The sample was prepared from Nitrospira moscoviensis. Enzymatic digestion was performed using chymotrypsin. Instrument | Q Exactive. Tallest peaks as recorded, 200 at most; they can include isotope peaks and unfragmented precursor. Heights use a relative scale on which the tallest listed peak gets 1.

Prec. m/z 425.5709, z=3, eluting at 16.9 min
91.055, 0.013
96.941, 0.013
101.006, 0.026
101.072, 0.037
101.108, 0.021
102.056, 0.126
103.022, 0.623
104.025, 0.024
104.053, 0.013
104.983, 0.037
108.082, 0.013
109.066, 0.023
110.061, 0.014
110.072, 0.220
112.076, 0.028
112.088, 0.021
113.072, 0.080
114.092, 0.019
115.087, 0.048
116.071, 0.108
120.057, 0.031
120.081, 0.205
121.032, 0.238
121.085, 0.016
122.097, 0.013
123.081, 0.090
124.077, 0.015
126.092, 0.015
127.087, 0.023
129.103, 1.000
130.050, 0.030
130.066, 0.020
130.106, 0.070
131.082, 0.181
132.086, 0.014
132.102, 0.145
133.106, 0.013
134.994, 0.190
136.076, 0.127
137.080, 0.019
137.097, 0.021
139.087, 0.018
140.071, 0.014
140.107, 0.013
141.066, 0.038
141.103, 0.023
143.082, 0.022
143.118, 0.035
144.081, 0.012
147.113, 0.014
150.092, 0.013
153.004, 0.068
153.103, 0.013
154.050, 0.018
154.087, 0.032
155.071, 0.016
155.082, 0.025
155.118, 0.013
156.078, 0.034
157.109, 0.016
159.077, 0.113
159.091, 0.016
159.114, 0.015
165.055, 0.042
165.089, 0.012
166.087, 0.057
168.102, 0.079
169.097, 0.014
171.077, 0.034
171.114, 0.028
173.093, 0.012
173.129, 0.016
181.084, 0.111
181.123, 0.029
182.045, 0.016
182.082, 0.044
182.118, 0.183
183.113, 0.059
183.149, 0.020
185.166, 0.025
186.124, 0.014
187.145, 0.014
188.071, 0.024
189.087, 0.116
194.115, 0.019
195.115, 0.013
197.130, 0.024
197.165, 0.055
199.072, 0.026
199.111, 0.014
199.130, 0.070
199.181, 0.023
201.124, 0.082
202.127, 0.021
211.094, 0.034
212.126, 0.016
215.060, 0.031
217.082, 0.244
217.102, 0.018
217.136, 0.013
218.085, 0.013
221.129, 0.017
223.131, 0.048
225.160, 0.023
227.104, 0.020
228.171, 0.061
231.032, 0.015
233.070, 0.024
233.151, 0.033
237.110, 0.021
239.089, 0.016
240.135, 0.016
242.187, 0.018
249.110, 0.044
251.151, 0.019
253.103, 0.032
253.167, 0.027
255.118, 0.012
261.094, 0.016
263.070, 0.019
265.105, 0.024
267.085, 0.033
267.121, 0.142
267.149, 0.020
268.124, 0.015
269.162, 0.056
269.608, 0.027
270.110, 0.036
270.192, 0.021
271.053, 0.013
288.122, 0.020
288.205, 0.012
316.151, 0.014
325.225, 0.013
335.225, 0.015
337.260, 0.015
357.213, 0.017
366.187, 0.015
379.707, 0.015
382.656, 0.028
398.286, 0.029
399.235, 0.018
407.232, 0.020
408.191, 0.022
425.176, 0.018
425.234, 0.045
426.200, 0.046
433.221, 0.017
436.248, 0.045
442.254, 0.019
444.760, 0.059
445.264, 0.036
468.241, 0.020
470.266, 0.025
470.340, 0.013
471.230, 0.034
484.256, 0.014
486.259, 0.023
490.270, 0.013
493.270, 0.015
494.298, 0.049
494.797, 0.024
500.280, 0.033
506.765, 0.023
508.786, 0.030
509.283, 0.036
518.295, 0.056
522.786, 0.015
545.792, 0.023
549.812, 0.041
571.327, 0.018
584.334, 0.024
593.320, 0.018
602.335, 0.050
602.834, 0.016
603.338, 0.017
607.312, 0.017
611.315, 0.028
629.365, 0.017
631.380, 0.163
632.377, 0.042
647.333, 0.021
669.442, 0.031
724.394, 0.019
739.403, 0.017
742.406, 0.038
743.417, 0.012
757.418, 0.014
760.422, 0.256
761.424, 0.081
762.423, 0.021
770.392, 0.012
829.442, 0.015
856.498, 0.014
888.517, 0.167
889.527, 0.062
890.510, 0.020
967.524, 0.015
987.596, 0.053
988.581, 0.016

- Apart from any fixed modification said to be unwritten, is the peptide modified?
  Modifications to report: none.

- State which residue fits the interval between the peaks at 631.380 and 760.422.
  Observed difference: 129.042. Matching residue: glutamate (E). Residue mass: 129.043.

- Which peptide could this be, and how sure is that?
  {"ASEVKELRETL": "99%"}

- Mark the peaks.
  {"101.108": "immonium K", "102.056": "immonium E", "112.088": "immonium R-NH3", "114.092": "y1-H2O", "131.082": "a2", "132.086": "a2 iso1", "132.102": "y1", "133.106": "y1 iso1", "141.066": "b2-H2O", "159.077": "b2", "233.151": "y2", "270.110": "b3-H2O", "288.122": "b3", "316.151": "int SEV", "357.213": "int EVK", "399.235": "int ELR", "436.248": "y7-NH3(2+)", "444.760": "y7(2+)", "445.264": "y7(2+) iso1", "486.259": "int EVKE", "494.298": "y8(2+)", "494.797": "y8(2+) iso1", "500.280": "y4-H2O", "518.295": "y4", "549.812": "y9-H2O(2+)", "602.335": "y10(2+)", "602.834": "y10(2+) iso1", "603.338": "y10(2+) iso2", "631.380": "y5", "739.403": "b7-H2O", "742.406": "y6-H2O", "757.418": "b7", "760.422": "y6", "761.424": "y6 iso1", "762.423": "y6 iso2", "888.517": "y7", "889.527": "y7 iso1"}

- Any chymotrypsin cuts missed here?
  Missed after L7; count 1.